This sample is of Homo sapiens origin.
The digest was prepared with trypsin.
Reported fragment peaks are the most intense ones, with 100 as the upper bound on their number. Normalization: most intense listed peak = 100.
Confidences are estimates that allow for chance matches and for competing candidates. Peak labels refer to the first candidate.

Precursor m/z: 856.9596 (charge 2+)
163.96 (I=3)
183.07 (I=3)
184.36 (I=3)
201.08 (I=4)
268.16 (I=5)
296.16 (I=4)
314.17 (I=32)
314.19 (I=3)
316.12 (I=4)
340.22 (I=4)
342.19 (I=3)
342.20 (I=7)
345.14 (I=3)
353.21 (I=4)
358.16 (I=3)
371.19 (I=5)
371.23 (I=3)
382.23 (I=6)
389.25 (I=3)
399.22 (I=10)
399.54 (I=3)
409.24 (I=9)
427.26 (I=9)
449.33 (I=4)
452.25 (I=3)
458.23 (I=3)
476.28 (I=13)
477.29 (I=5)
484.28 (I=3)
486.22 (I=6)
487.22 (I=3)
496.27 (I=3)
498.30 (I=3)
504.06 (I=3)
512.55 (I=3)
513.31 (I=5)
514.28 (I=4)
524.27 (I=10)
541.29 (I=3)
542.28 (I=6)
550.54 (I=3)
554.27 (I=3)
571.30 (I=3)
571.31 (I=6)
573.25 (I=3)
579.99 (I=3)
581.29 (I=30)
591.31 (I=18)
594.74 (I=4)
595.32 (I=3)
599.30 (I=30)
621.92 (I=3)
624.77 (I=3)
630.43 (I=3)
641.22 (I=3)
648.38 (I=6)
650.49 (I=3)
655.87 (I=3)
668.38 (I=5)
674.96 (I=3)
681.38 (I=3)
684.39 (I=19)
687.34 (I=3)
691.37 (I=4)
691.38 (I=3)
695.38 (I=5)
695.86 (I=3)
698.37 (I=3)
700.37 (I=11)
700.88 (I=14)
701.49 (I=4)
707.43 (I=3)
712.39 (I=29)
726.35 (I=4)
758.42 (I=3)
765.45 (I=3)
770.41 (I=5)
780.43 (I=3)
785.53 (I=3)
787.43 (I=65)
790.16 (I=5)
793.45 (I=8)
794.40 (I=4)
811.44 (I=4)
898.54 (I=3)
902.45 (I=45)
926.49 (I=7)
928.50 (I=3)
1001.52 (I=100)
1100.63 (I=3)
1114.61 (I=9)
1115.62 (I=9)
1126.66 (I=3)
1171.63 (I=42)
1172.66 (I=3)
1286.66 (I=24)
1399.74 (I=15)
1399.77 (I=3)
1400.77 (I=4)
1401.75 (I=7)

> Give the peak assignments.
389.25 = y3 +TLR, 476.28 = y4 +S, 591.31 = y5 +D, 787.43 = y7 +PV, 902.45 = y8 +D, 1001.52 = y9 +V, 1114.61 = y10 +I, 1171.63 = y11 +G, 1286.66 = y12 +D, 1399.74 = y13 +L, 700.37 = y13^2+, 314.17 = b3 +EAI, 427.26 = b4 +L, 542.28 = b5 +D, 599.30 = b6 +G, 712.39 = b7 +I, 811.44 = b8 +V, 926.49 = b9 +D, 770.41 = y7-NH3, 691.37 = y13-H2O^2+, 183.07 = b2-H2O, 296.16 = b3-H2O, 409.24 = b4-H2O, 524.27 = b5-H2O, 581.29 = b6-H2O, 793.45 = b8-H2O, 571.31 = a6, 684.39 = a7, 342.20 = internal ILD, 399.22 = internal ILDG, 700.88 = y13^2+ iso1, 1115.62 = y10 iso1

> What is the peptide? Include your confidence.
EAILDGIVDPVDSTLR (confident, 99%)